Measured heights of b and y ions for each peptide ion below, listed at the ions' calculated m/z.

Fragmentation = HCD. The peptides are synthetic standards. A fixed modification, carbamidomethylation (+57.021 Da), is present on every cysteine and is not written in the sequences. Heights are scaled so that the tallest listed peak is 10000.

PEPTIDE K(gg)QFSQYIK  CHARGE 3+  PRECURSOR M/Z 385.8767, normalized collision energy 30
> 147.113, 10000 <y(1)>
> 212.134, 500 <y(3)(2+)>
> 260.197, 3501 <y(2)>
> 303.156, 1500 <b(4)(2+)>
> 371.204, 3501 <b(2)>
> 423.260, 4500 <y(3)>
> 518.272, 2100 <b(3)>
> 551.319, 2300 <y(4)>
> 638.351, 2900 <y(5)>
> 785.419, 800 <y(6)>

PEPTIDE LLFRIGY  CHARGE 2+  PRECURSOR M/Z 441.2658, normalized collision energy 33
> 182.081, 400 <y(1)>
> 227.175, 600 <b(2)>
> 239.103, 200 <y(2)>
> 352.187, 100 <y(3)>
> 508.288, 600 <y(4)>
> 530.345, 400 <b(4)>
> 655.356, 10000 <y(5)>
> 700.450, 200 <b(6)>
> 768.440, 3701 <y(6)>

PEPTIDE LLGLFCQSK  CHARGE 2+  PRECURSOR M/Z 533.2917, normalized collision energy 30
> 147.113, 300 <y(1)>
> 227.175, 1899 <b(2)>
> 234.145, 300 <y(2)>
> 284.197, 1400 <b(3)>
> 362.203, 300 <y(3)>
> 391.697, 100 <y(6)(2+)>
> 476.750, 600 <y(8)(2+)>
> 522.234, 900 <y(4)>
> 669.302, 2500 <y(5)>
> 782.387, 700 <y(6)>
> 839.408, 10000 <y(7)>
> 952.492, 1500 <y(8)>

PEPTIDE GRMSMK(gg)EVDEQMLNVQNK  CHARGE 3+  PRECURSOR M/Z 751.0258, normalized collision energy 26
> 147.113, 2900 <y(1)>
> 261.156, 6602 <y(2)>
> 358.208, 2100 <y(6)(2+)>
> 389.214, 3899 <y(3)>
> 403.194, 1200 <b(6)(2+)>
> 467.715, 3101 <b(7)(2+)>
> 488.283, 3201 <y(4)>
> 517.250, 4700 <b(8)(2+)>
> 563.243, 3799 <b(5)>
> 574.763, 2400 <b(9)(2+)>
> 602.326, 8198 <y(5)>
> 639.284, 3799 <b(10)(2+)>
> 703.314, 4099 <b(11)(2+)>
> 715.410, 10000 <y(6)>
> 768.834, 6001 <b(12)(2+)>
> 805.381, 3101 <b(6)>
> 825.376, 4500 <b(13)(2+)>
> 846.450, 8301 <y(7)>
> 882.397, 3701 <b(14)(2+)>
> 931.932, 4900 <b(15)(2+)>
> 934.423, 4800 <b(7)>
> 974.509, 4099 <y(8)>
> 995.961, 1500 <b(16)(2+)>
> 1019.474, 3301 <y(16)(2+)>
> 1033.492, 4700 <b(8)>
> 1103.551, 3000 <y(9)>
> 1148.519, 2400 <b(9)>
> 1218.578, 6899 <y(10)>
> 1277.561, 1600 <b(10)>
> 1317.647, 1300 <y(11)>

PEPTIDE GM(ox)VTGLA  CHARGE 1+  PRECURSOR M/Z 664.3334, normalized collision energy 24
> 205.064, 400 <b(2)>
> 304.133, 800 <b(3)>
> 361.208, 1400 <y(4)>
> 405.180, 2400 <b(4)>
> 460.277, 900 <y(5)>
> 462.202, 1200 <b(5)>
> 575.286, 10000 <b(6)>

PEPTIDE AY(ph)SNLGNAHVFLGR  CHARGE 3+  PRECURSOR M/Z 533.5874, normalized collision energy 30
> 175.119, 900 <y(1)>
> 232.140, 1700 <y(2)>
> 315.074, 8301 <b(2)>
> 345.224, 1300 <y(3)>
> 364.714, 2900 <y(6)(2+)>
> 400.232, 1100 <y(7)(2+)>
> 402.106, 1200 <b(3)>
> 457.254, 1100 <y(8)(2+)>
> 485.764, 7798 <y(9)(2+)>
> 492.293, 7002 <y(4)>
> 504.700, 1100 <b(9)(2+)>
> 516.149, 1100 <b(4)>
> 542.307, 5698 <y(10)(2+)>
> 591.361, 6699 <y(5)>
> 599.328, 3101 <y(11)(2+)>
> 629.233, 1000 <b(5)>
> 642.844, 10000 <y(12)(2+)>
> 728.420, 5000 <y(6)>
> 764.359, 3301 <y(13)(2+)>
> 799.457, 1801 <y(7)>
> 871.335, 400 <b(8)>
> 913.500, 1801 <y(8)>
> 970.522, 4500 <y(9)>
> 1083.606, 900 <y(10)>